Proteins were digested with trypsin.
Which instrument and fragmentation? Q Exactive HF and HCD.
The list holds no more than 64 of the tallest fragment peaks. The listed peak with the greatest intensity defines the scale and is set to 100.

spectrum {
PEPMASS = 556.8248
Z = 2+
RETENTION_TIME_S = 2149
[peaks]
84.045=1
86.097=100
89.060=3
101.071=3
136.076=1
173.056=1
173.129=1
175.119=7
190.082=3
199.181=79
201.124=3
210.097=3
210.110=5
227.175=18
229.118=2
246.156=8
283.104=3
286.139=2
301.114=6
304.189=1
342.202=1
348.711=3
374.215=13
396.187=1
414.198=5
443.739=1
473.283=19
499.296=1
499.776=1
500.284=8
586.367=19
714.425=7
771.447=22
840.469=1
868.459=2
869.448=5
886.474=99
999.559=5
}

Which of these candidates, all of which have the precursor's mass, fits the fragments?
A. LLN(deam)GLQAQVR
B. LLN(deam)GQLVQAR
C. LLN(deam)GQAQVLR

Option: B; peptide: LLN(deam)GQLVQAR.

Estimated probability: 0.99
Matched peaks: 84.045 = Q-NH3 immonium | 86.097 = L/I immonium | 101.071 = Q immonium | 173.056 = int(N(deam)G) | 175.119 = y1 | 199.181 = a2 | 201.124 = int(LN(deam)-CO) | 227.175 = b2 | 229.118 = int(LN(deam)) | 246.156 = y2 | 286.139 = int(LN(deam)G) | 301.114 = int(N(deam)GQ) | 342.202 = b3 | 374.215 = y3 | 414.198 = int(LN(deam)GQ) | 443.739 = y8^2+ | 473.283 = y4 | 500.284 = y9^2+ | 586.367 = y5 | 714.425 = y6 | 771.447 = y7 | 869.448 = y8-NH3 | 886.474 = y8 | 999.559 = y9